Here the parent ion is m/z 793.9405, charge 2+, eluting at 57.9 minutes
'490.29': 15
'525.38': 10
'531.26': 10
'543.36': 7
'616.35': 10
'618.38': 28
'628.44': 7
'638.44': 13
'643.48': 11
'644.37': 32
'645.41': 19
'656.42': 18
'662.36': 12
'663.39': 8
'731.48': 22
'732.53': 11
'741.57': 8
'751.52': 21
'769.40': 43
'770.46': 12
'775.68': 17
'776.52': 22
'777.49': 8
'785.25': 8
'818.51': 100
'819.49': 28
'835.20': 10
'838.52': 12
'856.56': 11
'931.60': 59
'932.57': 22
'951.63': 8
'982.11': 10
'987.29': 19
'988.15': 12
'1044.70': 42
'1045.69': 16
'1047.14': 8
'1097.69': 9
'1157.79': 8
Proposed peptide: GVGDTLLISLQDVTR (prob. 99%)
PTMs: none; Molecular formula: C68H119N19O24; Share of listed intensity explained: 71%; Bond coverage: 7 of 14; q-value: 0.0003; Organism: Bacillus subtilis
Ions assigned: y4 (490.29), b6-H2O (525.38), b6 (543.36), y5 (618.38), a7 (628.44), b7-H2O (638.44), b7 (656.42), y6 (731.48), y6 isotope (732.53), b8-H2O (751.52), b8 (769.40), b8 isotope (770.46), precursor-H2O 2+ (785.25), y7 (818.51), y7 isotope (819.49), b9-H2O (838.52), b9 (856.56), y8 (931.60), y8 isotope (932.57), b10-H2O (951.63), y9 (1044.70), y9 isotope (1045.69), b11 (1097.69), y10 (1157.79)

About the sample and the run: Sampled organism(s): Bacillus subtilis subsp. subtilis str. 168. Sample details: strain: 168 trp+; material: cells (intracellular proteins); extract: Arg-C digest; method: LTQ Orbitrap Elite, CID. Precursor fragmentation: CID. Fragments were measured at unit resolution, so match them within 0.5 m/z.